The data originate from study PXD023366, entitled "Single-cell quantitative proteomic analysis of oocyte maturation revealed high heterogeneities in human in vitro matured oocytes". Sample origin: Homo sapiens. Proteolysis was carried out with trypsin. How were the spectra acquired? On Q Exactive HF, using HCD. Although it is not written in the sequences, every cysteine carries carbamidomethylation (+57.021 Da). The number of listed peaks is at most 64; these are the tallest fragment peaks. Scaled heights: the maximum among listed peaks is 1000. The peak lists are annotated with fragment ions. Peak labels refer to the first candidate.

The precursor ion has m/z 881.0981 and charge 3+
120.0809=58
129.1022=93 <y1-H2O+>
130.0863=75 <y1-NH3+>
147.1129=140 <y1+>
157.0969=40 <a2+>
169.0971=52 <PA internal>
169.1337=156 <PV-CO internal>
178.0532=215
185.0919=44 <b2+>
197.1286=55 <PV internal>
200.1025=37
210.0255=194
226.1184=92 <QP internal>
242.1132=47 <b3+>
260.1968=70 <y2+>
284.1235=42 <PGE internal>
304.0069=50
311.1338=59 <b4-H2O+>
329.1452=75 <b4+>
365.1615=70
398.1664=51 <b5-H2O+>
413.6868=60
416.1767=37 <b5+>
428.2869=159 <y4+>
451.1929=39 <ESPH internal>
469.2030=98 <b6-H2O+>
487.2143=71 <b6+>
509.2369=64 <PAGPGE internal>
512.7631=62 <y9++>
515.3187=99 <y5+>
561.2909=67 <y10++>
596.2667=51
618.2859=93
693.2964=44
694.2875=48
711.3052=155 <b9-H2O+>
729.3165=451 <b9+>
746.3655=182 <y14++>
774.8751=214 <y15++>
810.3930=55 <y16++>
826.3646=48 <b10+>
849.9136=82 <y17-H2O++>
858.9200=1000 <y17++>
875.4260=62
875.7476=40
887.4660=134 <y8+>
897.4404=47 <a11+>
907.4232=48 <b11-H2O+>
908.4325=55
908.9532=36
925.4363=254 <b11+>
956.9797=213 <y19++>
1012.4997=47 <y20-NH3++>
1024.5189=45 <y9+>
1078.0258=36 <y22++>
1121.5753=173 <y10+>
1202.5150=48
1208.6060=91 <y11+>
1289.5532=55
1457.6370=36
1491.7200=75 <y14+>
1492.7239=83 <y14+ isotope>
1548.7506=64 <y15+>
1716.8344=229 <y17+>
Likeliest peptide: PSGSSAGGQPVPAGPGESPHGWESPALK (secure, 99%)
Cleavages seen: 19 of 27 | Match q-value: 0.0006